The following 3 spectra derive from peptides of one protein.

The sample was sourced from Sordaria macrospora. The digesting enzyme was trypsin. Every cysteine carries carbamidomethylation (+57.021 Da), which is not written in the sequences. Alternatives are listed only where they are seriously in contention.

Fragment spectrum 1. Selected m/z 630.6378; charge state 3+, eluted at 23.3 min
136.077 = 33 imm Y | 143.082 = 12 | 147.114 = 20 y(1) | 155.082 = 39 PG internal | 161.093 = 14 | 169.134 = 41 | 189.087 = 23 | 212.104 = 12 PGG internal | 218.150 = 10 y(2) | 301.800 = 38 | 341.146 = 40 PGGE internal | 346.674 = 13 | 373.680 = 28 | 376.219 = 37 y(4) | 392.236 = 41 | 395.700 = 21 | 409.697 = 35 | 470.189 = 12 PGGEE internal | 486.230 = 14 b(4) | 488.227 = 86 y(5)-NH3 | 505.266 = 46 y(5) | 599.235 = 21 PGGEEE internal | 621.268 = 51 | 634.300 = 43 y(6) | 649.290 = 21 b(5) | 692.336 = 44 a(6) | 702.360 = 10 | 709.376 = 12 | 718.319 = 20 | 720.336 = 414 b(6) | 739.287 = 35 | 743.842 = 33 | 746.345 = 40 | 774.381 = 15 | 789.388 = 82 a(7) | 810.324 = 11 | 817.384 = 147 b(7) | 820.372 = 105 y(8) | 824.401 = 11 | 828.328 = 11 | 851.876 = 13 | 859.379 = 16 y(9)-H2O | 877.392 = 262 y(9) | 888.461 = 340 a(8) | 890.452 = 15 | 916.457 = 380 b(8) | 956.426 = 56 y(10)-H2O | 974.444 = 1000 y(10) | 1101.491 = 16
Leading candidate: VDRDYAPVPGGEEEGTAK (0.90)

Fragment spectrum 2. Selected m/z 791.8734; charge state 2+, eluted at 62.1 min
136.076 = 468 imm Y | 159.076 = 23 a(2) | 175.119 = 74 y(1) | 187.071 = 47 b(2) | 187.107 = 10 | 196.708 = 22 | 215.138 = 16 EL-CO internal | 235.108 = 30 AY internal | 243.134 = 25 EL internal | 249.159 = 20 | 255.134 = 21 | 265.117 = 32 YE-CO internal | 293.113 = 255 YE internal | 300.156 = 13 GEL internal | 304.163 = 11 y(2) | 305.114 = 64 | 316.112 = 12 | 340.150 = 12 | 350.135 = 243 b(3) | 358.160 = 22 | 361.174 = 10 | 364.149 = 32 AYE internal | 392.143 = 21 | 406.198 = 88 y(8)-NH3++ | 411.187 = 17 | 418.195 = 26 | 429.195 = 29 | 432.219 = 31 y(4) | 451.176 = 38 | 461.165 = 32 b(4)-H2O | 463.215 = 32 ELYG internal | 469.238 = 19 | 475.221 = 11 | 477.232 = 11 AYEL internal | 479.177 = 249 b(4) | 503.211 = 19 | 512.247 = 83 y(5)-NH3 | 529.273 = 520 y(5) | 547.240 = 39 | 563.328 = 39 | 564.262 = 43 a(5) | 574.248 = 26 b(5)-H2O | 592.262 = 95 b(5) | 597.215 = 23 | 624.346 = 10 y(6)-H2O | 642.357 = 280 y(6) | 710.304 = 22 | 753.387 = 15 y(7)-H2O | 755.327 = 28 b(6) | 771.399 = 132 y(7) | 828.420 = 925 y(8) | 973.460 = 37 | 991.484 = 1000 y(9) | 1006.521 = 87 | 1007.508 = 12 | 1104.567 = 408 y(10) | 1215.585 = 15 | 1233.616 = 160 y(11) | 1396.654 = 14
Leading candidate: DAYELYGELPGAER (0.99)

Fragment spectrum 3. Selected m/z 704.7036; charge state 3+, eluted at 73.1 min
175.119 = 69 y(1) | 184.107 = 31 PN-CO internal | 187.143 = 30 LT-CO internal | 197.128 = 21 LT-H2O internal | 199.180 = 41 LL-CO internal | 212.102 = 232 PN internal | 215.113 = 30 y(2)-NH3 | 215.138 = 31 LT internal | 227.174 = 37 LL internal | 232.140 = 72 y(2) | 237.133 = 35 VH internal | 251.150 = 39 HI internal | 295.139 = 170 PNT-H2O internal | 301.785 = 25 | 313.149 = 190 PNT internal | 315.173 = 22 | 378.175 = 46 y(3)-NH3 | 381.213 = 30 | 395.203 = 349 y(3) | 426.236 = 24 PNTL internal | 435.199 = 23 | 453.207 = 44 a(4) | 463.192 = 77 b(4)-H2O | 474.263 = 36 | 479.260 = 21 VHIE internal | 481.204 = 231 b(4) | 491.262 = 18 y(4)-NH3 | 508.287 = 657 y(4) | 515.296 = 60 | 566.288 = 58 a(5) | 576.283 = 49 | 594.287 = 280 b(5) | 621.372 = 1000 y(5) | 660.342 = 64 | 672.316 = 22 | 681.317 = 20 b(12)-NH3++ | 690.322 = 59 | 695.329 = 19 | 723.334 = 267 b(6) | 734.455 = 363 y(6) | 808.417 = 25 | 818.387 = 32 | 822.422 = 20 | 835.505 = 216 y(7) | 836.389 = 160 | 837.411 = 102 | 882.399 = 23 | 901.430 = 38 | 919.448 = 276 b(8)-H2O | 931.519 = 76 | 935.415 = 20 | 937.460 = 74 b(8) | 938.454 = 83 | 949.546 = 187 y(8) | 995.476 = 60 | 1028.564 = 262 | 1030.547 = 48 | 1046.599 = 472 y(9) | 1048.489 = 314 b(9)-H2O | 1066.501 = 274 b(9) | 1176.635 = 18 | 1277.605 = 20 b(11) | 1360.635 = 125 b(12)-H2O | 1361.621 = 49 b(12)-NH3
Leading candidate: EDVHIELTEPNTLLIYGR (0.99)

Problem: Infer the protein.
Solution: SHSP domain-containing protein (SMACR_05679, A0A8S8ZEY1).

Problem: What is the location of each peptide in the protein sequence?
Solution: DAYELYGELPGAER (80-93), EDVHIELTEPNTLLIYGR (94-111), VDRDYAPVPGGEEEGTAK (112-129).

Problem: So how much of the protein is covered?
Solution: 50 of 223 amino acid residues (22%).